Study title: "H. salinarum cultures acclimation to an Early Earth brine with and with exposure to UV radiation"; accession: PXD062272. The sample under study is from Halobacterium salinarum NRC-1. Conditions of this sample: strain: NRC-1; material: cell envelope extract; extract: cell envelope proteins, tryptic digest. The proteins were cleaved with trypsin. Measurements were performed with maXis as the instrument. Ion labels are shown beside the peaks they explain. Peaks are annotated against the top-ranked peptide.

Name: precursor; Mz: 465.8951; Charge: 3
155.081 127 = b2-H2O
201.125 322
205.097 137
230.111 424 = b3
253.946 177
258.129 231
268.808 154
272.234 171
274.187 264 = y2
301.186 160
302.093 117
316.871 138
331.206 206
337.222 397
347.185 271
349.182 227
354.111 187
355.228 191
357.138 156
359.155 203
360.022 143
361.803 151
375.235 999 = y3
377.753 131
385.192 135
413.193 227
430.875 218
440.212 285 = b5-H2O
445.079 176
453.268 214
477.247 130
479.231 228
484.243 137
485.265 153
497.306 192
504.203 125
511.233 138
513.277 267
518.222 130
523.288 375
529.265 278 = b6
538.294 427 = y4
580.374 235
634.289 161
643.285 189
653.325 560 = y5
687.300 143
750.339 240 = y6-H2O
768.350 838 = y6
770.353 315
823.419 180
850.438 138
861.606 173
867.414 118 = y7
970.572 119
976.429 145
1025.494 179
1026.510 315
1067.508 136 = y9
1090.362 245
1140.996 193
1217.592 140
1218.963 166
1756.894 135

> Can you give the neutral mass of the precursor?
Evaluating 3 × (m/z − 1.00728) gives 1394.663 Da.

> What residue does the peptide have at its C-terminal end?
Arginine (R)

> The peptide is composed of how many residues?
13 residues in total.

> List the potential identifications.
ATGVEAVDDYTVR
Probability correct: 0.99